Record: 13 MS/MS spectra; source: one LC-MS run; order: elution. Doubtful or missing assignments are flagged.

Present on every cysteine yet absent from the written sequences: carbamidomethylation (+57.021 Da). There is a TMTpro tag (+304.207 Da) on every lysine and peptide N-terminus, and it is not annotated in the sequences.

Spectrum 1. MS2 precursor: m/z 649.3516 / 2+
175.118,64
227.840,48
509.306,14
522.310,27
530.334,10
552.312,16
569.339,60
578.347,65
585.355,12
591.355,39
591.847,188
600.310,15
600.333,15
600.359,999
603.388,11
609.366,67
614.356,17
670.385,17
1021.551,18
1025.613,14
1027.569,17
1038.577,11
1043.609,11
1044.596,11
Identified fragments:
y1 175.118
b2-98 530.334
y5-17 552.312
y5 569.339
a2 600.310
precursor-98(2+) 600.359
y6 670.385
b7-98 1025.613
Top candidate: S(ph)RTPPVTR
P(correct): 85%
Also possible: -

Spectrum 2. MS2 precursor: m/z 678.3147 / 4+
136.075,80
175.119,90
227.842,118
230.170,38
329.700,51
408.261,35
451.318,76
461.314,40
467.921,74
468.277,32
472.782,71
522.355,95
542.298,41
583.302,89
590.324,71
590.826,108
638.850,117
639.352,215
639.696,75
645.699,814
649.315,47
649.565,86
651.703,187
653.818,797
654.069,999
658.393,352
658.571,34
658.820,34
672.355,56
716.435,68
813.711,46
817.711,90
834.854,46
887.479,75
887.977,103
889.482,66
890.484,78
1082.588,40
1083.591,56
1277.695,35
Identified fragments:
imm. Y 136.075
y1 175.119
y4(2+) 408.261
y9(3+) 467.921
b1 468.277
y5(2+) 472.782
b2 583.302
precursor-98(4+) 653.818
precursor-98(4+) iso1 654.069
b14-98(2+) 834.854
Top candidate: YDEGS(ph)GGSGDEGRDEAHKR
P(correct): 45%
Also possible: YDEGSGGS(ph)GDEGRDEAHKR [45%]

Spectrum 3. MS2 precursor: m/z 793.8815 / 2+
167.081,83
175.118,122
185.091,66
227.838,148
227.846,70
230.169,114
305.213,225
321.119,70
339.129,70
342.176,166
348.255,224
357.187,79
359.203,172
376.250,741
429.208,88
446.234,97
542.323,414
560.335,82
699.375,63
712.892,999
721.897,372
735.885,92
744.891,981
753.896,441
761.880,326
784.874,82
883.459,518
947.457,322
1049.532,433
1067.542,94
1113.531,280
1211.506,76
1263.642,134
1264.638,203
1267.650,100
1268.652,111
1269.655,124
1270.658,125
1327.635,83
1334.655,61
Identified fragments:
int(PS-18) 167.081
y1 175.118
int(PS) 185.091
intact tag 305.213
y3-17 342.176
a1 348.255
y3 359.203
b1 376.250
y4-17 429.208
y4 446.234
b3-98 542.323
y7-64 699.375
precursor-98(2+) 744.891
precursor-64(2+) 761.880
precursor-18(2+) 784.874
y9-64 883.459
y9 947.457
y11-98 1113.531
y11 1211.506
Top candidate: APS(ph)PSGLM(ox)SPSR
P(correct): 85%
Also possible: -

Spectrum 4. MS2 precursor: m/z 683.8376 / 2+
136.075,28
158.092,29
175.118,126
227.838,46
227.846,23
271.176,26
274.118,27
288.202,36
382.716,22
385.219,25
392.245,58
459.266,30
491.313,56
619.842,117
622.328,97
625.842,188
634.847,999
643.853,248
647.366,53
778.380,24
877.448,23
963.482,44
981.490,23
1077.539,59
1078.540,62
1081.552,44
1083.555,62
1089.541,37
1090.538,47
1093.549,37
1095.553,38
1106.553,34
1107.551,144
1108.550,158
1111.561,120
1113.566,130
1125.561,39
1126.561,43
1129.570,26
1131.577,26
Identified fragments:
imm. Y 136.075
y1-17 158.092
y1 175.118
y2-17 271.176
y2 288.202
y3-17 385.219
b1 392.245
y4 459.266
b2 491.313
y5 622.328
precursor-98(2+) 634.847
b4-98 647.366
y7-98 778.380
y8-98 877.448
b7-98 981.490
Top candidate: SVSS(ph)YGNIR
P(correct): 60%
Also possible: SVS(ph)SYGNIR [35%]

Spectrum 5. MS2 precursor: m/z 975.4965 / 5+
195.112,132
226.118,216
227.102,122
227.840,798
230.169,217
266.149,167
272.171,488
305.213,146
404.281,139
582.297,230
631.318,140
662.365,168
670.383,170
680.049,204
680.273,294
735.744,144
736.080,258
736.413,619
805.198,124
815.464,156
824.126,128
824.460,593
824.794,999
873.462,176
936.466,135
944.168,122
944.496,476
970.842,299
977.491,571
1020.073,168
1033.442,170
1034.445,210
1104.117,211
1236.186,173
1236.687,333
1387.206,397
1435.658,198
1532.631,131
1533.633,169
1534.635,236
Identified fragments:
y2 272.171
intact tag 305.213
b1 404.281
y6-98 582.297
b3 670.383
y6 680.273
b15(3+) 735.744
b15(3+) iso1 736.080
b15(3+) iso2 736.413
b18(3+) 824.126
y9 1033.442
y9 iso1 1034.445
y14 1532.631
y14 iso1 1533.633
y14 iso2 1534.635
Top candidate: VHEPPREDAAPTKPAPPAPPPPQNLQPESDAPQQPGSS(ph)PR
P(correct): 55%
Also possible: -

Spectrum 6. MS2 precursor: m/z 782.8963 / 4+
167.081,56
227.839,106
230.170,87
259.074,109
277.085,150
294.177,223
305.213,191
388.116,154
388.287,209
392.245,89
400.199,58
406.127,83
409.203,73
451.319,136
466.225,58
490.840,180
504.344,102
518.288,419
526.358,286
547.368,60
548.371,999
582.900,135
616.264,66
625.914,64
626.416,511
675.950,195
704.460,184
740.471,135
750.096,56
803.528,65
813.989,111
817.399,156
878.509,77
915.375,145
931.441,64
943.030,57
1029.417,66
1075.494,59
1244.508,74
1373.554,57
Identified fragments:
int(EM(ox)-18) 259.074
int(EM(ox)) 277.085
intact tag 305.213
int(EEM(ox)-18) 388.116
b1 392.245
int(EEM(ox)) 406.127
y1 451.319
y3(2+) 490.840
int(AK) 504.344
b3-98 518.288
y4(2+) 526.358
y2 548.371
y5(2+) 582.900
b3 616.264
y6(2+) 626.416
y7(2+) 675.950
int(SLAK) 704.460
y8(2+) 740.471
y9(2+) 813.989
b6-98 817.399
y10(2+) 878.509
b6 915.375
b7-98 931.441
y11(2+) 943.030
b7 1029.417
b9-98 1075.494
b10 1244.508
b11 1373.554
Top candidate: SGS(ph)PSDNSGAEEM(ox)EVSLAKPK
P(correct): 98%
Also possible: -

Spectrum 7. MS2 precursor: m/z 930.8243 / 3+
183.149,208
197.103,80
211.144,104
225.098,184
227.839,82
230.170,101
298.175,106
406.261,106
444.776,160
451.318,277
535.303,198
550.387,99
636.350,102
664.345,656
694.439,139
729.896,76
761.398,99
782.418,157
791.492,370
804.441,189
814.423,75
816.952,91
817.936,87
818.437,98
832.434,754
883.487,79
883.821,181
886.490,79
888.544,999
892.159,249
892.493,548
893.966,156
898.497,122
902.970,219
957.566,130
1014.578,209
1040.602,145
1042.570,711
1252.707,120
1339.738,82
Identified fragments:
int(PI-28) 183.149
int(SH-28) 197.103
int(PI) 211.144
int(SH) 225.098
int(PIS) 298.175
b1 406.261
y6(2+) 444.776
y1 451.318
b2 535.303
y2 550.387
a3 636.350
b3 664.345
y4 694.439
b11-18(2+) 729.896
b4 761.398
b12(2+) 782.418
y5 791.492
a5 804.441
b5-18 814.423
b13(2+) 817.936
b13(2+) iso1 818.437
b5 832.434
y6 888.544
b15-98(2+) 902.970
y7-98 957.566
a7 1014.578
b7 1042.570
b9 1252.707
b10 1339.738
Top candidate: TEEPAPIPISHSATS(ph)PPGSVK
P(correct): 98%
Also possible: -

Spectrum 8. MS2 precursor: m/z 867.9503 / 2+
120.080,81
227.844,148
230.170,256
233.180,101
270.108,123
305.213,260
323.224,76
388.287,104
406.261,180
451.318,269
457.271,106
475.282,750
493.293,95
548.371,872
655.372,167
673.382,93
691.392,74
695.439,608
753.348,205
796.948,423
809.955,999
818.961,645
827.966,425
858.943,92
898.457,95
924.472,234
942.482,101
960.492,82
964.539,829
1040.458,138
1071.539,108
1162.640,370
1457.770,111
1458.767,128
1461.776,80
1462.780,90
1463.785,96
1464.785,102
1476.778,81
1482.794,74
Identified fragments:
imm. F 120.080
int(PGD) 270.108
intact tag 305.213
b1 406.261
y1 451.318
b2-98 475.282
y2 548.371
b4-98 673.382
y3 695.439
b4-18 753.348
precursor-98(2+) 818.961
precursor-18(2+) 858.943
b7-98 942.482
y6 964.539
b7 1040.458
y8 1162.640
Top candidate: TS(ph)PTPGDFPK
P(correct): 98%
Also possible: -

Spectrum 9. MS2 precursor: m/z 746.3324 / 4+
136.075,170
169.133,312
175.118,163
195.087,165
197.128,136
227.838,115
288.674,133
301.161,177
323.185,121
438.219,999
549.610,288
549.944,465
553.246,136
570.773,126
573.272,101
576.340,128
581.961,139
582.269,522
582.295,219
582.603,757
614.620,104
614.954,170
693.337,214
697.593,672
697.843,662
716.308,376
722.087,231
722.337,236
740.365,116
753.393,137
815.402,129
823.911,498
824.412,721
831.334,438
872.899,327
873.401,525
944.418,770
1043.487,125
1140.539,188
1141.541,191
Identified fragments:
imm. Y 136.075
int(PV-28) 169.133
y1 175.118
int(HG) 195.087
int(PV) 197.128
b2(2+) 288.674
y3-98 301.161
b3-98(2+) 323.185
y4-98 438.219
y5-98 553.246
y10-98(2+) 570.773
b2 576.340
b12(3+) 582.269
b12(3+) iso1 582.603
b13(3+) 614.620
b13(3+) iso1 614.954
y6-98 716.308
b12-98(2+) 823.911
b12-98(2+) iso1 824.412
y7-98 831.334
b12(2+) 872.899
b12(2+) iso1 873.401
y8-98 944.418
y9-98 1043.487
y10-98 1140.539
y10-98 iso1 1141.541
Top candidate: RDS(ph)FDDRGPSLNPVLDYDHGS(ph)R
P(correct): 95%
Also possible: RDSFDDRGPS(ph)LNPVLDYDHGS(ph)R [5%]

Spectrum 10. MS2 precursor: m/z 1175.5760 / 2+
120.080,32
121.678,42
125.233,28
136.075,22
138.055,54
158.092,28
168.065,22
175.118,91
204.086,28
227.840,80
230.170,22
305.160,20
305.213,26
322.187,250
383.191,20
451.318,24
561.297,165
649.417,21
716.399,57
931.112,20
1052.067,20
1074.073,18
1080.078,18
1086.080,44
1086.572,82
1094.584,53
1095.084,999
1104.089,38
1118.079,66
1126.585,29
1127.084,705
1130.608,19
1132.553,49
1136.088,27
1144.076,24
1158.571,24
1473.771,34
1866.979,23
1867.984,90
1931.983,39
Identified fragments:
imm. F 120.080
y1-17 158.092
y1 175.118
y2-17 305.160
intact tag 305.213
y2 322.187
b4-98 716.399
precursor-98(2+) 1126.585
b8-98 1130.608
Top candidate: S(ph)RADLTAEM(ox)ISAPLGDFR
P(correct): 55%
Also possible: -

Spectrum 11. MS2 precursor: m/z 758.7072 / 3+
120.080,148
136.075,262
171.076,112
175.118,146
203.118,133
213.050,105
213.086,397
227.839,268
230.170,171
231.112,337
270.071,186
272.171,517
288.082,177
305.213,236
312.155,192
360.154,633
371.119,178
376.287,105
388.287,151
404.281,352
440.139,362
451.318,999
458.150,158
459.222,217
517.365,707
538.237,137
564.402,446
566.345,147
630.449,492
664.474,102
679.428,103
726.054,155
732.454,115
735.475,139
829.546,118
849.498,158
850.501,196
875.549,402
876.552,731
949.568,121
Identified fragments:
imm. F 120.080
y1 175.118
y2 272.171
intact tag 305.213
a1 376.287
b1 404.281
b2 517.365
b3 630.449
b5 829.546
Top candidate: VLLQASQDENFGNTT(ph)PR
P(correct): 70%
Also possible: VLLQASQDENFGNT(ph)TPR [10%]; VLLQAS(ph)QDENFGNTTPR [5%]

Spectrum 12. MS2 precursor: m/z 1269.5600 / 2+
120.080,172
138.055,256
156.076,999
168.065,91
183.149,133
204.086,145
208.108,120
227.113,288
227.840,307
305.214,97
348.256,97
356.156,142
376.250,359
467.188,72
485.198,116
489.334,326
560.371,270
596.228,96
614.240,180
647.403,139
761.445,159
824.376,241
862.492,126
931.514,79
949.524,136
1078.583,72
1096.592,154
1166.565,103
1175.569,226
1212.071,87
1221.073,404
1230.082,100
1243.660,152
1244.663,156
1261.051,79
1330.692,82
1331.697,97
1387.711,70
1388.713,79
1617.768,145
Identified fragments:
imm. F 120.080
y1 156.076
y2 227.113
intact tag 305.214
a1 348.256
y3 356.156
b1 376.250
y4-18 467.188
y4 485.198
b2 489.334
b3 560.371
y5-18 596.228
y5 614.240
b4 647.403
b5 761.445
y7 824.376
b6 862.492
b7-18 931.514
b7 949.524
b8-18 1078.583
b8 1096.592
b9 1243.660
b9 iso1 1244.663
precursor-17(2+) 1261.051
b10 1330.692
b10 iso1 1331.697
b11 1387.711
b11 iso1 1388.713
Top candidate: ALASNTSFFSGCS(ph)PIEEEAH
P(correct): 99%
Also possible: -

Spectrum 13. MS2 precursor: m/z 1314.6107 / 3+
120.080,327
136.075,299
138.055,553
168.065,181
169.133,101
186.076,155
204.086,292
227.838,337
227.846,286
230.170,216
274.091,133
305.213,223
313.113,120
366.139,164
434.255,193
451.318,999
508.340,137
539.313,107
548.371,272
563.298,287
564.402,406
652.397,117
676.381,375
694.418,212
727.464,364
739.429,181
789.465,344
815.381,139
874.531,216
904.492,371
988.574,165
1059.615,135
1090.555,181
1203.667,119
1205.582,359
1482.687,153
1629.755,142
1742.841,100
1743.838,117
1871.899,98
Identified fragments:
imm. F 120.080
imm. Y 136.075
intact tag 305.213
b1 434.255
y1 451.318
b2 563.298
y2 564.402
b3 676.381
y3 727.464
b4 789.465
y4 874.531
b5 904.492
y5 988.574
y6 1059.615
b7 1090.555
y8 1203.667
b8 1205.582
b10 1482.687
b11 1629.755
b12 1742.841
b12 iso1 1743.838
Top candidate: EELLDGEDYNFLQGASDQES(ph)NGSANFYIK
P(correct): 55%
Also possible: EELLDGEDYNFLQGAS(ph)DQESNGSANFYIK [40%]

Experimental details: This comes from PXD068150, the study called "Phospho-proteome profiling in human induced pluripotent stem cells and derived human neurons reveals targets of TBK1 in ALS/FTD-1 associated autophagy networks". The sample derives from Homo sapiens. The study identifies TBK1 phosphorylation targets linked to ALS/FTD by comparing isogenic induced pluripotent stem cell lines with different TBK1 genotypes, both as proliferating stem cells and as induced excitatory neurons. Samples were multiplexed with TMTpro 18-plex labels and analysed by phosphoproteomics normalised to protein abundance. The digesting enzyme was trypsin. Which fragmentation method? HCD.